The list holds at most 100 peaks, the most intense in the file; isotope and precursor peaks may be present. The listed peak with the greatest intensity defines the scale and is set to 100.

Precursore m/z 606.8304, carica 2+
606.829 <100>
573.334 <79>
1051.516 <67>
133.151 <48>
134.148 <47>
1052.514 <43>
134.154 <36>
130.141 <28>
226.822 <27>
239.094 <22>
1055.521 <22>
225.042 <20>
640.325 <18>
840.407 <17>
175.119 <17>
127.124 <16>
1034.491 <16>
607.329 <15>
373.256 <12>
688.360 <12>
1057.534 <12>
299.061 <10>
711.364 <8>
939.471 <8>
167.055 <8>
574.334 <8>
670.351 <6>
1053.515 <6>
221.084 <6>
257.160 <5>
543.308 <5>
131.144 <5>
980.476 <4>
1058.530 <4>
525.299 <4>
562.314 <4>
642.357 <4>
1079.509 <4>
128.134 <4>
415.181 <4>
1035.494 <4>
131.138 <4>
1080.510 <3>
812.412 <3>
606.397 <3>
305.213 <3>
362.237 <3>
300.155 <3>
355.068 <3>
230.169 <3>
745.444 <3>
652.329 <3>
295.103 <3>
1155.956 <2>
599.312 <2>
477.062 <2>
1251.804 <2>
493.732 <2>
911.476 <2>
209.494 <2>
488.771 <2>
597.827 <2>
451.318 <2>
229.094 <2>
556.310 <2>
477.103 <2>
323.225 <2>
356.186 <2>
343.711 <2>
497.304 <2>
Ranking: {"(tmtpro)-GYN(deam)AEVVR": 0.99}
Modified residues: a TMTpro tag on the N-terminus and deamidation on N3
Formula: C47[13C]7H86N12[15N]2O17
Precursor mass error: -0.7 ppm
Cleavages seen: 7 of 7
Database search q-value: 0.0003
Observed mass: 1211.646 Da
Residues the ladder does not order: none
Peak annotations:
175.119	y(1) +R
373.256	y(3) +VV
573.334	y(5) +AE
688.360	y(6) +N(deam)
362.237	b(1) +(tmtpro)-G
525.299	b(2) +Y
640.325	b(3) +N(deam)
711.364	b(4) +A
840.407	b(5) +E
939.471	b(6) +V
257.160	y(2)-NH3
556.310	y(5)-NH3
670.351	y(6)-H2O
497.304	a(2)
812.412	a(5)
911.476	a(6)
597.827	precursor-H2O++
606.829	precursor++
300.155	int. AEV
415.181	int. N(deam)AEV
305.213	cleaved tag
127.124	reporter
128.134	reporter
130.141	reporter
131.138	reporter
131.144	reporter
133.151	reporter
134.148	reporter
134.154	reporter
574.334	y(5) iso1
607.329	precursor++ iso1

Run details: Proteolysis was carried out with trypsin. Instrument | Orbitrap Fusion Lumos.